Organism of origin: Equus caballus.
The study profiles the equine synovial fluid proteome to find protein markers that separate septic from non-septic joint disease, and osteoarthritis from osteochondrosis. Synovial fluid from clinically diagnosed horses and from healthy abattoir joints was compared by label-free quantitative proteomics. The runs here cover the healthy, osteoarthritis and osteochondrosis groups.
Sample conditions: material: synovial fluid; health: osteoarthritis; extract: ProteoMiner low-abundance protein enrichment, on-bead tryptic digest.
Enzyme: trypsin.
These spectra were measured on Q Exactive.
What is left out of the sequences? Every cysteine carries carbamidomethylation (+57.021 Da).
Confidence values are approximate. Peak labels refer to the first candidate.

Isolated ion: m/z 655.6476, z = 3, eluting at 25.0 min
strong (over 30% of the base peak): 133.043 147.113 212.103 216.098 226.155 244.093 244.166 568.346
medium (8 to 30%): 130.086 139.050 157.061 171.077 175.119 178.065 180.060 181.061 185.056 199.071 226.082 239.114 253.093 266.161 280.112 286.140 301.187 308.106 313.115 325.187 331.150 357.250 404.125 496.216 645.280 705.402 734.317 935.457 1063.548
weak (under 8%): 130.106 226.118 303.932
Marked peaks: 147.113 y1, 244.166 y2, 357.250 y3, 568.346 y5, 705.402 y6, 935.457 y8, 1063.548 y9, 244.093 b2, 404.125 b3, 130.086 y1-NH3, 226.155 y2-H2O, 226.082 b2-H2O, 216.098 a2, 212.103 int. PN, 239.114 int. TH, 253.093 int. DH, 266.161 int. HK, 280.112 int. CF-CO, 308.106 int. CF, 325.187 int. PNL, 496.216 int. HKDD, 133.043 immonium C(cam)
Peptide call: NECFLTHKDDHPNLPK
Confidence: 99%
PTMs: only the fixed ones; Chemical formula: C85H129N25O27S; Mass error: -0.0 ppm; Matched intensity: 72%; Cleavages seen: 9 of 15; Neutral mass: 1963.921 Da; Stretches of unproven order: N1-E2, F4-H7, P12-N13